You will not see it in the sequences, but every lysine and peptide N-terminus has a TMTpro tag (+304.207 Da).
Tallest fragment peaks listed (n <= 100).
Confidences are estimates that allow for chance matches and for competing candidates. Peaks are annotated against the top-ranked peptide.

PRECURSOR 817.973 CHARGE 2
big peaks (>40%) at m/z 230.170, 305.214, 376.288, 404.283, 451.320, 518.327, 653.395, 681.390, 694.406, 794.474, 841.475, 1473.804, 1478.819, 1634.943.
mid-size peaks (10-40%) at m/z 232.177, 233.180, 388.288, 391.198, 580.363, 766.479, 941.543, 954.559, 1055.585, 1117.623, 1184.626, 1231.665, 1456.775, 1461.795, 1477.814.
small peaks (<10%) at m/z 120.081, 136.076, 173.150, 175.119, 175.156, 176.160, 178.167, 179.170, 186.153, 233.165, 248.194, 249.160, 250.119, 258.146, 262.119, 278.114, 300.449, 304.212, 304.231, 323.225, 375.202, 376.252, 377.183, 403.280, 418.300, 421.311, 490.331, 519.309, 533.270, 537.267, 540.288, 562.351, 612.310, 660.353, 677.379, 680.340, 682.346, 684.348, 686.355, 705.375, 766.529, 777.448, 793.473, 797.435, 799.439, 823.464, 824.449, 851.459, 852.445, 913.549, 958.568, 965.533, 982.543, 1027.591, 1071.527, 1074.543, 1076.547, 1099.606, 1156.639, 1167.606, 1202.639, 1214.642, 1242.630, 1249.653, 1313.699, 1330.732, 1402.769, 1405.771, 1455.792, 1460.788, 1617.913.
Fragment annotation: 681.390 is b(3), 404.283 is b(1), 794.474 is b(4), 841.475 is y(4), 518.327 is b(2), 305.214 is whole tag, 1634.943 is p, 653.395 is a(3), 451.320 is y(1), 376.288 is a(1), 694.406 is y(3), 941.543 is b(5), 580.363 is y(2), 1231.665 is y(7), 1055.585 is b(6), 766.479 is a(4), 1184.626 is b(7), 954.559 is y(5), 391.198 is int(NYI), 1117.623 is y(6), 278.114 is int(NY), 913.549 is a(5), 490.331 is a(2), 250.119 is int(NY-CO), 562.351 is y(2)-H2O, 1214.642 is y(7)-NH3, 677.379 is y(3)-NH3, 1156.639 is a(7), 1027.591 is a(6), 136.076 is immonium Y, 824.449 is y(4)-NH3, 120.081 is immonium F, 1099.606 is y(6)-H2O, 823.464 is y(4)-H2O, 262.119 is int(FN), 777.448 is b(4)-NH3, 375.202 is int(IFN), 1167.606 is b(7)-NH3
Candidate peptides:
1. VNYIFNEK 99%
PTMs: only the fixed ones; Share of listed intensity explained: 70%; Bond coverage: 7 of 7; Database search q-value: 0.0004; Order not fixed by the main ion series: none

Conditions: This sample is of Homo sapiens origin. The digest was prepared with trypsin. MS used: Q Exactive HF-X. Peaks come from MaxQuant's processed lists, in which most multiply charged fragments are given as 1+.